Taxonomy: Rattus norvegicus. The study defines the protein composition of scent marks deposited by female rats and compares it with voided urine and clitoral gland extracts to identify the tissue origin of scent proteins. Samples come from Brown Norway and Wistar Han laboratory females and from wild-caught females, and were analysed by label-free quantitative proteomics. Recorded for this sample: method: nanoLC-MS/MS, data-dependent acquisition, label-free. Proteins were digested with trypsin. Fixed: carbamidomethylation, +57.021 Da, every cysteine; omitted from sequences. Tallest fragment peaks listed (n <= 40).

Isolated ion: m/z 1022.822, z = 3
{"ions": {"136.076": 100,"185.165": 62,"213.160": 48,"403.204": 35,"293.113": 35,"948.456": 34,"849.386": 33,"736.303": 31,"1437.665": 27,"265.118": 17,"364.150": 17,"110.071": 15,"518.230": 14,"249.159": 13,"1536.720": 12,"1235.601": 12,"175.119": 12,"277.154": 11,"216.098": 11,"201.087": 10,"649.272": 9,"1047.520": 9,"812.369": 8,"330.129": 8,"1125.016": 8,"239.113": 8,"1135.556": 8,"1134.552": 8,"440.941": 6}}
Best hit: VLYEAELSQMQTHVSDTSVVLSMDNNR
Probability correct: 99%
Modifications: none; Chemical formula: C128H208N36O47S2; Share of listed intensity explained: 98%; Backbone bonds with an ion: 14 of 26; Species: Rattus norvegicus; Stretches of unproven order: V1-L2, Y3-L7, S8-H13, S15-D16
Assignments:
175.119  y(1)
403.204  y(3)
518.230  y(4)
649.272  y(5)
736.303  y(6)
849.386  y(7)
948.456  y(8)
1047.520  y(9)
1134.552  y(10)
1235.601  y(11)
1437.665  y(13)
1536.720  y(14)
1125.016  y(20)++
213.160  b(2)
185.165  a(2)
201.087  internal EA
216.098  internal SQ
239.113  internal TH
249.159  internal LY-CO
265.118  internal YE-CO
277.154  internal LY
293.113  internal YE
330.129  internal EAE
364.150  internal YEA
110.071  immonium H
136.076  immonium Y
1135.556  y(10) M+1